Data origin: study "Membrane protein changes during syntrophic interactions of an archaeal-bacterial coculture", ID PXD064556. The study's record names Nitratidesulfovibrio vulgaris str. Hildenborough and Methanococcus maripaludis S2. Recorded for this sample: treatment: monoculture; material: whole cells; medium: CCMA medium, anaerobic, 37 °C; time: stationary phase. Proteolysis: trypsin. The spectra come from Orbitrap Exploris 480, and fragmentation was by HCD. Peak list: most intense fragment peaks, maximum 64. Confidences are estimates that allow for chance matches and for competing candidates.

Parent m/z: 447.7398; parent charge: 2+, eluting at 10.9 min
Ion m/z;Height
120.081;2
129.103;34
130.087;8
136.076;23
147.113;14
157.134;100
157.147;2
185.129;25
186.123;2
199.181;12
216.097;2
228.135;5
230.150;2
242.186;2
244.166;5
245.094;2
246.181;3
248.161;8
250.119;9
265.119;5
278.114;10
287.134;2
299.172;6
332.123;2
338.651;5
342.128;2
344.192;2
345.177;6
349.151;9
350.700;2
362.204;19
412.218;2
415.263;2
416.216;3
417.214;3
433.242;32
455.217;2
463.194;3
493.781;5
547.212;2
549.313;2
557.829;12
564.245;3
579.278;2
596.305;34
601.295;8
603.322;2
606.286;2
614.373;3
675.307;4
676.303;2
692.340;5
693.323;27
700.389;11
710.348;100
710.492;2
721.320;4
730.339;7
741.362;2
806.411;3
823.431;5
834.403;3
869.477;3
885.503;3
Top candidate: ALNYANTK
Certainty: firm, 99%
Mods: none | Share of listed intensity explained: 79% | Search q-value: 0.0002 | Protein: Histidine--tRNA ligase (hisS, P60921) | Position in protein: 370-377 | Taxon: Methanococcus maripaludis | Precursor neutral mass: 893.465 Da | Residues whose order the peaks leave open: none
Peak identities: 157.134 is a2, 710.348 is y6, 596.305 is y5, 129.103 is y1-H2O, 433.242 is y4, 693.323 is y6-NH3, 185.129 is b2, 136.076 is immonium Y, 362.204 is y3, 147.113 is y1, 278.114 is int(NY), 250.119 is int(NY-CO), 349.151 is int(NYA), 248.161 is y2, 130.087 is y1-NH3, 299.172 is b3, 345.177 is y3-NH3, 692.340 is y6-H2O, 823.431 is y7, 228.135 is int(LN), 806.411 is y7-NH3, 416.216 is y4-NH3, 463.194 is int(NYAN), 344.192 is y3-H2O, 230.150 is y2-H2O, 216.097 is int(NT), 412.218 is y7^2, 579.278 is y5-NH3, 287.134 is int(ANT)